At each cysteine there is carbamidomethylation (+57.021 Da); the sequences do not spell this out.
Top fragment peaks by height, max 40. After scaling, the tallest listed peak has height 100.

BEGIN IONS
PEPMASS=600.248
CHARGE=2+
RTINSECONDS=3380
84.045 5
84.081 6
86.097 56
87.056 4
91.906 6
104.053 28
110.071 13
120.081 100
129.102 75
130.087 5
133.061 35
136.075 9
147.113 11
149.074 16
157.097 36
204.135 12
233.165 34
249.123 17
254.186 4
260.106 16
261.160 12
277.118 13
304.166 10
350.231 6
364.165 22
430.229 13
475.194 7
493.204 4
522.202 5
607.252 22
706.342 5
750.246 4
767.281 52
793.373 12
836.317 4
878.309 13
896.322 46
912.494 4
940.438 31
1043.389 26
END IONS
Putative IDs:
#1 [+43.0058]-LFECNECGK (confidence 99%)
Molecular formula: C48H74N14O18S2
Calculated monoisotopic mass: 1198.4747 Da
Intensity explained: 69%
Backbone bonds with an ion: 8 of 8
Protein: Zinc finger protein OZF (ZNF146, Q15072)
Organism: Homo sapiens
Measured neutral mass: 1198.481 Da
Fragment ions:
  84.045 imm(E-H2O)
  84.081 imm(K-NH3)
  86.097 imm(L/I)
  87.056 imm(N)
  120.081 imm(F)
  129.102 a1
  130.087 y1-NH3
  147.113 y1
  157.097 b1
  204.135 y2
  249.123 FE-CO internal
  277.118 FE internal
  304.166 b2
  364.165 y3
  475.194 y4-H2O
  493.204 y4
  522.202 y8²⁺
  607.252 y5
  750.246 y6-NH3
  767.281 y6
  836.317 b6
  878.309 y7-H2O
  896.322 y7
  1043.389 y8
Probably mixed in: MQFSFEGPEK (2+, m/z 600.27): b2 260.106, y4 430.229, y6 706.342, y7 793.373, y8 940.438

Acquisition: Organism of origin: Homo sapiens. Conditions of this sample: strain: U2OS; extract: His10-SUMO-2 conjugate purification (denaturing). Proteins were digested with trypsin. Fragmentation was done with HCD.